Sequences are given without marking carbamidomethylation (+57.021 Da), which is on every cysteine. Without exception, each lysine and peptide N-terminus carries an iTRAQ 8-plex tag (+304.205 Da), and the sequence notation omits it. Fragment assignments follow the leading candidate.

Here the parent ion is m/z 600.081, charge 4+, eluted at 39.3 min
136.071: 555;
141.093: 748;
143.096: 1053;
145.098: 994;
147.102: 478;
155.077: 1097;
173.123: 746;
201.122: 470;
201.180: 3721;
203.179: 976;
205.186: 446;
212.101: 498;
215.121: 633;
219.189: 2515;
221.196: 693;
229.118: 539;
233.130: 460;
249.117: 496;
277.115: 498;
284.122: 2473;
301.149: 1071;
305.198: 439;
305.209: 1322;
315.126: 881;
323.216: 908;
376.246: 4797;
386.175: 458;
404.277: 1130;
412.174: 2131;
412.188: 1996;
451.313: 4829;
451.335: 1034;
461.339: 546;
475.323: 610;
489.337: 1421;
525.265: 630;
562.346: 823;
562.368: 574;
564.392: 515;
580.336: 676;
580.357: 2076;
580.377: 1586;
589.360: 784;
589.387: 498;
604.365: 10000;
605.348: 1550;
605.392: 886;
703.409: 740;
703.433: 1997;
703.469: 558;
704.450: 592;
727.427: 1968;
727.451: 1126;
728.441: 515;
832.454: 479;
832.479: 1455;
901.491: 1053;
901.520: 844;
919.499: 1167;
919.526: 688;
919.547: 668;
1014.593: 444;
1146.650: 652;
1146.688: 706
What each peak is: 451.313 is y1, 580.357 is y2, 727.427 is y3, 376.246 is b1, 489.337 is b2, 604.365 is b3, 703.433 is b4, 832.479 is b5, 919.499 is b6, 1146.650 is b8, 562.346 is y2-H2O, 901.491 is b6-H2O, 1014.593 is b7-H2O, 461.339 is a2, 201.122 is internal-SL, 212.101 is internal-NP, 229.118 is internal-LD, 284.122 is internal-PGE, 525.265 is internal-PGEQI
Sequences that fit:
- ALDVESLNPGEQIFEK [99%]
Modifications: only the fixed ones | Monoisotopic mass: 2396.3049 Da | Matched intensity: 47% | Backbone bonds with an ion: 10 of 15 | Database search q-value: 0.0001 | Protein's organism: Arachis hypogaea | Order not shown by the fragments: L7-N8, P9-I13

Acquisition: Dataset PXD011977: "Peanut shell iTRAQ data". The sample under study is from Arachis hypogaea. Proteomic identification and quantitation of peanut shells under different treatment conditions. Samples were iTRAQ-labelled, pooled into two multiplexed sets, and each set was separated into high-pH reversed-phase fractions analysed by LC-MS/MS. Sample conditions: run type: fraction series; material: shell; extract: high-pH reversed-phase peptide fraction; itraq channels: mixed treatment conditions. For digestion, trypsin was used. MS instrument: TripleTOF 5600.